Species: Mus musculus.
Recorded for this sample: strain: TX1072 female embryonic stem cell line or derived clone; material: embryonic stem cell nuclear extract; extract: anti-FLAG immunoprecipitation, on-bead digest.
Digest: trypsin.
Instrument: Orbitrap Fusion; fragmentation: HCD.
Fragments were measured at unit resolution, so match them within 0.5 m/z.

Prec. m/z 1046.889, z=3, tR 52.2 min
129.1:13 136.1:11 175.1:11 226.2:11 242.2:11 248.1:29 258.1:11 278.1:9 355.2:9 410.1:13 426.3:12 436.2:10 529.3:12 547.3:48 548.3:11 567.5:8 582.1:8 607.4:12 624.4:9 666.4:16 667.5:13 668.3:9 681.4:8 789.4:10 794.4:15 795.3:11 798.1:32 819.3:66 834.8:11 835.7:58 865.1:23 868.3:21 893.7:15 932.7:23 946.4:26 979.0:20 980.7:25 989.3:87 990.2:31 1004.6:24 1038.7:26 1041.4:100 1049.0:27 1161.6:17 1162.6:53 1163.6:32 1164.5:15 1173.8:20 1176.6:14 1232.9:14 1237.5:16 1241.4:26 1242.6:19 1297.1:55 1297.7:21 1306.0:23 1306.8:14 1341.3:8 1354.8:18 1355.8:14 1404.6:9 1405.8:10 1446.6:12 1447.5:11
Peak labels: y2 +TK (248.1), y5 +PSD (547.3), y7 +NQ (789.4), y10 +PLY (1162.6), y12 +EL (1404.6), y16^2 (893.7), y22^2 (1237.5), y23^2 +H (1306.0), y24^2 +A (1341.3), y25^2 +E (1405.8), b5 (529.3), b6 +H (666.4), b7 +K (794.4), b16^2 (868.3), b17^2 +E (932.7), b18^2 +L (989.3), b22^2 (1232.9), b23^2 +Q (1297.1), b26^2 +PSD (1446.6), y1-H2O (129.1), y22-H2O^3 (819.3), y15^2 or b23^3 (865.1), Y immonium (136.1), y5+i (548.3), y10+i (1163.6)
Hits:
#1 KAEEAHKIFEGLGPKVELPLYNQPSDTK | very strong, 99%
Modified residues: none
Source protein: Nuclear receptor corepressor 1 (Ncor1, Q60974)
Position in protein: 246-273
Taxon: Mus musculus